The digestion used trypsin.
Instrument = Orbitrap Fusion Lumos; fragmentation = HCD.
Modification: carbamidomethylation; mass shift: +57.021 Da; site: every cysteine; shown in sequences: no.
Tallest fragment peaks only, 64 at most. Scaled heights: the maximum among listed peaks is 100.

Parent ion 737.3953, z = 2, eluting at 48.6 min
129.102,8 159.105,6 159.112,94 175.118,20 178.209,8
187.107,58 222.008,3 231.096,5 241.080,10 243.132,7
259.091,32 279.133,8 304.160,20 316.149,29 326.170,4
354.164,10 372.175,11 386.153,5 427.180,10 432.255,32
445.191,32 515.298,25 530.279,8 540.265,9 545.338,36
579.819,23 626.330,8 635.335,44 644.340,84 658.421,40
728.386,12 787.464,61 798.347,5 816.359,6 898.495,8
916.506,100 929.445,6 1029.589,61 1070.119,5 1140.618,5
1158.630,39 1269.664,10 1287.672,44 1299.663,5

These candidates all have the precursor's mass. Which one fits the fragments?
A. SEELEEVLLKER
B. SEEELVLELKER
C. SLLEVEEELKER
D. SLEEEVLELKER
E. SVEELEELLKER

SVEELEELLKER, choice E.

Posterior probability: 0.99
Annotation: 175.118 -> y1, 304.160 -> y2, 432.255 -> y3, 545.338 -> y4, 658.421 -> y5, 787.464 -> y6, 916.506 -> y7, 1029.589 -> y8, 515.298 -> y8²⁺, 1158.630 -> y9, 579.819 -> y9²⁺, 1287.672 -> y10, 644.340 -> y10²⁺, 187.107 -> b2, 316.149 -> b3, 445.191 -> b4, 816.359 -> b7, 929.445 -> b8, 1299.663 -> b11, 898.495 -> y7-H2O, 1140.618 -> y9-H2O, 1269.664 -> y10-H2O, 635.335 -> y10-H2O²⁺, 427.180 -> b4-H2O, 540.265 -> b5-H2O, 798.347 -> b7-H2O, 159.112 -> a2, 728.386 -> precursor-H2O²⁺, 231.096 -> internal EE-CO, 241.080 -> internal EE-H2O, 243.132 -> internal EL, 259.091 -> internal EE, 354.164 -> internal EEL-H2O, 372.175 -> internal EEL